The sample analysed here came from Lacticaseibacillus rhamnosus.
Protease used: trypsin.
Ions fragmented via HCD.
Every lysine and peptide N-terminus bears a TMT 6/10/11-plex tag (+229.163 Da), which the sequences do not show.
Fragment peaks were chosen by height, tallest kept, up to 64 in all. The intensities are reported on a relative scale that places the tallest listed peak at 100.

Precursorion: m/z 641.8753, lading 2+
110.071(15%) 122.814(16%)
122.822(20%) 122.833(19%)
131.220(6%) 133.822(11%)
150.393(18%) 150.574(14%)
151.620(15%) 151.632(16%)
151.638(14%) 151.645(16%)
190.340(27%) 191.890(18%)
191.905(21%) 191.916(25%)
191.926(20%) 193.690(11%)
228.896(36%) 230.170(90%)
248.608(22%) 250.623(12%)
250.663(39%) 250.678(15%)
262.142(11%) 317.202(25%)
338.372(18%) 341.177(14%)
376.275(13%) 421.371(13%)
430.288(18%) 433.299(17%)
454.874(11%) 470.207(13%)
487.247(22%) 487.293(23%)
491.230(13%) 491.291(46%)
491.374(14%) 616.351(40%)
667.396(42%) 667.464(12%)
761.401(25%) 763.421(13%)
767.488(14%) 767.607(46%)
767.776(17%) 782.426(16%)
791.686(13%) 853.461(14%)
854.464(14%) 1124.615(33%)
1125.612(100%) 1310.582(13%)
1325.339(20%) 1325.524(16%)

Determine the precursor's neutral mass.
1281.736 Da, calculated as (m/z − 1.00728) × 2.

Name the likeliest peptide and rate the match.
* SIADFSGK (0.99)

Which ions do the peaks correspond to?
tag ion = 230.170, b1 = 317.202, y1 = 376.275, b2 = 430.288, y2 = 433.299, b4 = 616.351, y4 = 667.396, b5 = 763.421, y5 = 782.426, y6 = 853.461, y6 iso1 = 854.464

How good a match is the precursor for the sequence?
Since the calculated m/z is 641.8740, the error works out to +2.0 ppm.

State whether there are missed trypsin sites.
Zero.

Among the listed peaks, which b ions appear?
b1, b2, b4 and b5.

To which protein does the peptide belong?
ABC transporter substrate-binding protein/permease (BWR10_13795, A0A0E3CPV2), residues 148 to 155.